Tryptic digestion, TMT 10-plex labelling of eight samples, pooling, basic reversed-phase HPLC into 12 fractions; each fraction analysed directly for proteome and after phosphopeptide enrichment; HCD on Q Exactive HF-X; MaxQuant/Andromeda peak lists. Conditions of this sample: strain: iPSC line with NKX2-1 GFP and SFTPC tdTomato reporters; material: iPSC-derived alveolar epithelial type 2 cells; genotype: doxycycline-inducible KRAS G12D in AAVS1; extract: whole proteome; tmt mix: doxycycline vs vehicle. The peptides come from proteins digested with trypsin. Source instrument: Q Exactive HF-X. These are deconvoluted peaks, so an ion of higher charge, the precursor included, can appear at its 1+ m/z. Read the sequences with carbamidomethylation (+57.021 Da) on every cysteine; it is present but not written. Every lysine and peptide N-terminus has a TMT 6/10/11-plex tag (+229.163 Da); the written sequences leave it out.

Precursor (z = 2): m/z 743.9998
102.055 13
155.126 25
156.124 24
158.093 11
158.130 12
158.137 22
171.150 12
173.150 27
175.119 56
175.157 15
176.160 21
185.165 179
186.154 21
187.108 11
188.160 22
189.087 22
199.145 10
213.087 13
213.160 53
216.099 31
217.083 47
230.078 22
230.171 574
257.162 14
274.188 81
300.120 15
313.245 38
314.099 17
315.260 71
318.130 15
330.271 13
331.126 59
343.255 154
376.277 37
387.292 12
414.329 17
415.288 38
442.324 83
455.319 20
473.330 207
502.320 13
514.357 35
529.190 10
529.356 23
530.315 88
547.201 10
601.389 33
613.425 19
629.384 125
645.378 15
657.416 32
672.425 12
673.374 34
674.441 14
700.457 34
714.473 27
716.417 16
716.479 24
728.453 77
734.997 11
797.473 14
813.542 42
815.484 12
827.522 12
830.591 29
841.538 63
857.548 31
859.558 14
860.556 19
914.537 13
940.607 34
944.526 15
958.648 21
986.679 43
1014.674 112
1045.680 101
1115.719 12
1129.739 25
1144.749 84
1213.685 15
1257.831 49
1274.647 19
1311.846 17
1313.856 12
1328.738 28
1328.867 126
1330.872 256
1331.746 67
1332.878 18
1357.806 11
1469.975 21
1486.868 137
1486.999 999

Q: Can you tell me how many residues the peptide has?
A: 7 residues long.

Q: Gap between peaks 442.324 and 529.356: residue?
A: The match is serine (S): gap 87.032, residue mass 87.032.

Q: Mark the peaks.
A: 230.171: whole tag; 315.260: a1; 343.255: b1; 376.277: y1; 414.329: a2; 442.324: b2; 455.319: y2-H2O; 473.330: y2; 529.356: b3; 657.416: b4; 734.997: parent-H2O++; 830.591: y3; 958.648: y4; 986.679: a5; 1014.674: b5; 1045.680: y5; 1144.749: y6; 1486.999: parent

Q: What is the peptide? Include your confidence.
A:
  LVSQKPK | very strong, 99%

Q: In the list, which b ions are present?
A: b1, b2, b3, b4 and b5.

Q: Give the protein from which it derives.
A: Glucosidase 2 subunit beta (PRKCSH, P14314), residues 432 to 438.

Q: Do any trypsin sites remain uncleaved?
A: Zero missed sites.